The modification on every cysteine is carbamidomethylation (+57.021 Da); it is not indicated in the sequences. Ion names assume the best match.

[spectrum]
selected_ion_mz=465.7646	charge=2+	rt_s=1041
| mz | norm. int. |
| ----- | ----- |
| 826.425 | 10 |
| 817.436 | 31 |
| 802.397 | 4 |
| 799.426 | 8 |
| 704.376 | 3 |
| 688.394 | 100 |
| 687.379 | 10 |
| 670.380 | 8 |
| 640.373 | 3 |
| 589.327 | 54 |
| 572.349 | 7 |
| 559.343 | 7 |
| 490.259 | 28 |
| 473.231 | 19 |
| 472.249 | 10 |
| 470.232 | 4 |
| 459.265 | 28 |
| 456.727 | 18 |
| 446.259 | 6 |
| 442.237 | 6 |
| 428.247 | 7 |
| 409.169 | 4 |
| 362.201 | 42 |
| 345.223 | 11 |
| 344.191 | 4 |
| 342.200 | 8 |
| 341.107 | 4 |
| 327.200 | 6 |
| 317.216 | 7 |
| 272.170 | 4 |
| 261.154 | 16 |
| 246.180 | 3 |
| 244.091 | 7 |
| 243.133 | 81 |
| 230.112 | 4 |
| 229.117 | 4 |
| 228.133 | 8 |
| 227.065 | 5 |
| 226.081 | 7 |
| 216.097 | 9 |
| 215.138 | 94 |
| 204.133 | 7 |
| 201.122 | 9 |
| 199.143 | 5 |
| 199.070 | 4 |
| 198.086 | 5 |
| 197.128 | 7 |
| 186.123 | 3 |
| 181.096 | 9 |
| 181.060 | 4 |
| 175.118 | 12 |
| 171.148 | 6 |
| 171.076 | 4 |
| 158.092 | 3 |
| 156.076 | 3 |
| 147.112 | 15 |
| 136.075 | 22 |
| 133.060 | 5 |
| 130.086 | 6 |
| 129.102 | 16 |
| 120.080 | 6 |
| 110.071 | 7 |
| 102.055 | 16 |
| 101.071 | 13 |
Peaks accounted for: 101.071 is Imm-Q; 102.055 is Imm-E; 129.102 is y1-H2O; 130.086 is y1-NH3; 147.112 is y1; 171.148 is VV-CO internal; 186.123 is y2-H2O; 198.086 is TGG-H2O internal; 199.143 is VV internal; 201.122 is EV-CO internal; 204.133 is y2; 215.138 is a2; 216.097 is TGG internal; 228.133 is VQ internal; 229.117 is EV internal; 230.112 is QT internal; 243.133 is b2; 261.154 is y3; 327.200 is VVQ internal; 342.200 is b3; 344.191 is y4-H2O; 362.201 is y4; 428.247 is VVQT internal; 472.249 is y5-H2O; 473.231 is y5-NH3; 490.259 is y5; 589.327 is y6; 688.394 is y7; 799.426 is y8-H2O; 817.436 is y8
Possible sequences:
1) LEVVQTGGK | high, 99%
Monoisotopic mass: 929.5182 Da | Mass error: -3.8 ppm | Share of listed intensity explained: 71% | Bonds covered: 8 of 8 | Neutral mass: 929.515 Da | Peptide ends: one end was not made by the enzyme | Residues the ladder does not order: none

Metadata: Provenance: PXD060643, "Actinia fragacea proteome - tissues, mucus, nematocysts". Sample: Actinia fragacea. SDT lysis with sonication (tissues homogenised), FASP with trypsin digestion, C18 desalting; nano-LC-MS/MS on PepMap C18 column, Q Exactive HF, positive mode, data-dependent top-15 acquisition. Recorded for this sample: extract: SDT buffer protein extract, trypsin digest. Proteolysis was carried out with trypsin. Acquired on Q Exactive HF with HCD.